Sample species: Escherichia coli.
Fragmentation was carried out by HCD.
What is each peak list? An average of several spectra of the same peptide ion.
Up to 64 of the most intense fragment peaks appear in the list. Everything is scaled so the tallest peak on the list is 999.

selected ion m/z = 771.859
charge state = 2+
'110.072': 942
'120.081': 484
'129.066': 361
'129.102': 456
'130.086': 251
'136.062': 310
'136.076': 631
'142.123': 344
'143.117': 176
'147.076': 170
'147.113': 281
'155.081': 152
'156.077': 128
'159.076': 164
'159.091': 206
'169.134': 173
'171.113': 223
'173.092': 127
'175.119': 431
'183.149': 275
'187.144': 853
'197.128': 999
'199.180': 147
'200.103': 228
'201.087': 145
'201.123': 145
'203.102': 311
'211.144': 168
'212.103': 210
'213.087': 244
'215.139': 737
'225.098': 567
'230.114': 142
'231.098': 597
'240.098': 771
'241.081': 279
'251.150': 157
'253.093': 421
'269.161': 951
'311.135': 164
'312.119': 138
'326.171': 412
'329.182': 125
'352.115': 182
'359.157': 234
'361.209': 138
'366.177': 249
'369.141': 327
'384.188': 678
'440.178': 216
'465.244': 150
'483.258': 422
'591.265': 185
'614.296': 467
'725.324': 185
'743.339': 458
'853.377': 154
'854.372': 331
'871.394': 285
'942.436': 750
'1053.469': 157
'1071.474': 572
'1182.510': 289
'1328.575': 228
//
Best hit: ITEQEAQEMVDHL, probability 0.99
Modified residues: none | Calculated mass: 1541.7032 Da | Explained intensity: 61% | Cleavages seen: 9 of 12 | Protein: Formate acetyltransferase 1 (pflB, P09373) | Species: Escherichia coli | Stretches of unproven order: I1-T2, E3-Q4, H12-L13
Fragment assignments:
ion	m/z
y2	269.161
y3	384.188
y4	483.258
y5	614.296
y6	743.339
y7	871.394
y8	942.436
y9	1071.474
y11	1328.575
b2	215.139
y2-H2O	251.150
y3-H2O	366.177
y4-H2O	465.244
y6-H2O	725.324
y7-NH3	854.372
y9-H2O	1053.469
y10-NH3	1182.510
y10-H2O++	591.265
b2-H2O	197.128
b3-H2O	326.171
a2	187.144
EA-CO internal	173.092
AQ internal	200.103
EA internal	201.087
TE-CO internal	203.102
TE-H2O internal	213.087
DH-CO internal	225.098
TE internal	231.098
DH internal	253.093
TEQ internal	359.157
imm(H)	110.072